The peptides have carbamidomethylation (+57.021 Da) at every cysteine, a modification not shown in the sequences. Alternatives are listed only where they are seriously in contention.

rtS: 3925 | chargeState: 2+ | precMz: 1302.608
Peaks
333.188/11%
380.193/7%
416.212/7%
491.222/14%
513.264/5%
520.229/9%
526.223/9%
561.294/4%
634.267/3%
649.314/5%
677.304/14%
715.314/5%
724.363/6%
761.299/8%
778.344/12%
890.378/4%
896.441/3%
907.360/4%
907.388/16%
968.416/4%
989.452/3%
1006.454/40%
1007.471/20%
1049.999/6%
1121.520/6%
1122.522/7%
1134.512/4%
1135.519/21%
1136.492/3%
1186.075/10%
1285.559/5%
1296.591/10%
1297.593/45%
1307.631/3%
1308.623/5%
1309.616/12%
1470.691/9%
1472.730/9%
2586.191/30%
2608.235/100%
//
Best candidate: YAQQWTEVQYPQETQYDLTGR (confident)
PTMs: none
Theoretical neutral mass: 2603.1928 Da
Intensity explained: 39%
Cleavages seen: 11 of 20
From protein: RagB/SusD domain protein (Fjoh_0404, A5FMX2)
Protein positions: 65-85
Organism: Flavobacterium johnsoniae
Measured neutral mass: 2603.201 Da
Peptide ends: one end was not made by the enzyme
Residues whose order the peaks leave open: Y1-Q3, P11-Q15, D17-L18, T19-R21
Fragment matches: 1297.593: b10, 1006.454: b8, 907.388: b7, 491.222: b4, 677.304: b5, 778.344: b6, 333.188: y3, 1470.691: y12, 724.363: y6, 1121.520: y18^2+, 1308.623: y11 isotope, 890.378: b7-NH3, 1134.512: b9, 561.294: y5, 989.452: b8-NH3, 1307.631: y11

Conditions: The sample was obtained from Flavobacterium johnsoniae. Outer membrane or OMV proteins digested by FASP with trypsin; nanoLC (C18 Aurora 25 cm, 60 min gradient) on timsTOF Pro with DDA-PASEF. The sample: medium: CYE medium. Digestion protease: trypsin. The instrument was timsTOF Pro.